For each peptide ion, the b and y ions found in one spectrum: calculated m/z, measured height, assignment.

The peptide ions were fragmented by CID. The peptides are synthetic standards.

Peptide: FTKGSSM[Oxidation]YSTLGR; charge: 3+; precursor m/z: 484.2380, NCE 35
173.116:1 = y3 2+
175.119:6 = y1
189.113:1 = b3 2+
217.624:2 = b4 2+
223.640:5 = y4 2+
232.140:17 = y2
249.123:13 = b2
267.156:5 = y5 2+
304.656:6 = b6 2+
345.224:27 = y3
348.687:9 = y6 2+
377.218:6 = b3
378.173:28 = b7 2+
422.205:27 = y7 2+
434.240:13 = b4
446.272:100 = y4
459.705:34 = b8 2+
503.221:32 = b9 2+
509.237:8 = y9 2+
521.272:4 = b5
533.304:61 = y5
537.748:4 = y10 2+
553.745:5 = b10 2+
601.795:90 = y11 2+
608.304:11 = b6
610.287:11 = b11 2+
638.798:6 = b12 2+
652.319:20 = y12 2+
696.367:44 = y6
755.339:25 = b7
843.403:1 = y7
918.403:5 = b8
930.435:1 = y8
1074.488:1 = y10
1106.482:1 = b10

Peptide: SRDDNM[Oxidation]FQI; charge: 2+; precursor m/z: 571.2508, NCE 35
244.140:2 = b2
260.160:5 = y2
359.167:2 = b3
368.140:1 = b6 2+
407.229:4 = y3
441.674:11 = b7 2+
474.194:9 = b4
505.703:100 = b8 2+
527.735:1 = y8 2+
554.264:8 = y4
588.237:3 = b5
668.307:1 = y5
735.273:13 = b6
783.334:1 = y6
882.341:15 = b7
898.361:2 = y7
1010.400:6 = b8

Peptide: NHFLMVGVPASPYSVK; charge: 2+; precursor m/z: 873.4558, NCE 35
246.181:1 = y2
252.109:3 = b2
333.213:1 = y3
399.178:10 = b3
449.734:1 = b8 2+
474.263:1 = y9 2+
496.277:3 = y4
498.260:1 = b9 2+
512.262:12 = b4
577.295:1 = b11 2+
593.329:11 = y5
643.302:15 = b5
674.371:1 = y13 2+
680.361:5 = y6
707.353:3 = b13 2+
742.370:42 = b6
750.869:6 = b14 2+
751.398:1 = y7
799.392:16 = b7
800.403:6 = b15 2+
816.434:5 = y15 2+
848.451:100 = y8
898.460:64 = b8
947.520:12 = y9
995.513:1 = b9
1004.541:59 = y10
1066.550:3 = b10
1103.609:24 = y11
1153.582:9 = b11
1234.650:22 = y12
1250.635:1 = b12
1347.734:17 = y13
1413.698:2 = b13
1494.802:14 = y14
1500.730:1 = b14
1599.799:3 = b15

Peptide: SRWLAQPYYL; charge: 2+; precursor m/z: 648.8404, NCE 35
244.140:2 = b2
295.165:9 = y2
420.230:1 = b7 2+
430.220:1 = b3
458.229:1 = y3
501.761:7 = b8 2+
543.304:7 = b4
555.281:64 = y4
583.293:100 = b9 2+
605.324:2 = y9 2+
614.341:12 = b5
683.340:9 = y5
742.399:73 = b6
754.377:3 = y6
839.452:1 = b7
867.461:1 = y7
1002.516:16 = b8
1053.540:4 = y8
1165.579:1 = b9

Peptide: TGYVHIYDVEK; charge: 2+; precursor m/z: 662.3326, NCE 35
276.155:5 = y2
279.637:1 = b5 2+
322.140:25 = b3
327.161:1 = y5 2+
336.179:1 = b6 2+
375.224:25 = y3
421.208:5 = b4
452.232:28 = y7 2+
475.224:1 = b8 2+
490.251:10 = y4
501.766:21 = y8 2+
558.267:20 = b5
583.298:28 = y9 2+
589.280:1 = b10 2+
611.809:13 = y10 2+
653.314:53 = y5
671.351:25 = b6
766.398:50 = y6
834.414:10 = b7
903.457:100 = y7
949.441:40 = b8
1002.525:24 = y8
1048.510:15 = b9
1165.589:3 = y9
1177.552:21 = b10
1222.610:1 = y10

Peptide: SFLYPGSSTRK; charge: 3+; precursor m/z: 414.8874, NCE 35
147.113:1 = y1
235.108:11 = b2
246.150:1 = y4 2+
303.214:1 = y2
348.192:2 = b3
366.704:4 = y7 2+
404.262:1 = y3
448.235:14 = y8 2+
491.294:1 = y4
504.777:100 = y9 2+
511.255:1 = b4
548.775:1 = b10 2+
578.311:2 = y10 2+
578.326:2 = y5
608.308:1 = b5
635.347:1 = y6
665.329:1 = b6
732.400:1 = y7

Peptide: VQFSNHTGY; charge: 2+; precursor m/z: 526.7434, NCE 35
182.081:7 = y1
228.134:100 = b2
239.103:6 = y2
239.108:6 = y4 2+
296.130:1 = y5 2+
339.646:1 = y6 2+
340.150:6 = y3
357.172:1 = b6 2+
375.203:23 = b3
407.696:3 = b7 2+
413.180:5 = y7 2+
436.206:10 = b8 2+
462.235:3 = b4
477.209:23 = y4

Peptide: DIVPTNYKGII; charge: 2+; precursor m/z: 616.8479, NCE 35
229.118:19 = b2
245.186:2 = y2
297.186:1 = y5 2+
302.207:1 = y3
328.187:23 = b3
354.208:1 = y6 2+
404.732:1 = y7 2+
425.239:1 = b4
430.302:1 = y4
453.258:54 = y8 2+
466.248:1 = b8 2+
494.759:2 = b9 2+
502.792:24 = y9 2+
526.287:1 = b5
551.301:9 = b10 2+
559.334:4 = y10 2+
593.366:5 = y5
640.330:1 = b6
707.409:3 = y6
803.393:4 = b7
808.456:4 = y7
905.509:100 = y8
931.488:1 = b8
988.510:3 = b9
1004.578:6 = y9
1101.594:4 = b10
1117.662:1 = y10

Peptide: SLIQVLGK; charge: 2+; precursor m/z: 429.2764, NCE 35
147.113:1 = y1
201.123:34 = b2
204.134:18 = y2
314.207:10 = b3
317.218:6 = y3
329.218:17 = y6 2+
385.760:2 = y7 2+
416.287:8 = y4
442.266:2 = b4
541.334:5 = b5
544.345:26 = y5
654.419:23 = b6
657.429:100 = y6
711.440:3 = b7
770.513:1 = y7

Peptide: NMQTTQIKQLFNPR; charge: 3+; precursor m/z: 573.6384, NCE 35
175.119:1 = y1
246.091:8 = b2
267.145:1 = y4 2+
272.172:2 = y2
323.687:1 = y5 2+
374.149:6 = b3
386.215:3 = y3
387.716:1 = y6 2+
451.764:7 = y7 2+
473.245:1 = b8 2+
475.197:2 = b4
508.306:6 = y8 2+
533.283:18 = y4
537.274:4 = b9 2+
576.245:1 = b5
593.816:4 = b10 2+
646.367:5 = y5
667.350:2 = b11 2+
673.383:38 = y11 2+
704.303:2 = b6
724.372:2 = b12 2+
737.412:100 = y12 2+
772.898:1 = b13 2+
774.426:6 = y6
802.932:2 = y13 2+
817.387:3 = b7
902.521:1 = y7
945.482:1 = b8
1015.605:1 = y8
1073.541:1 = b9
1186.625:1 = b10
1244.711:1 = y10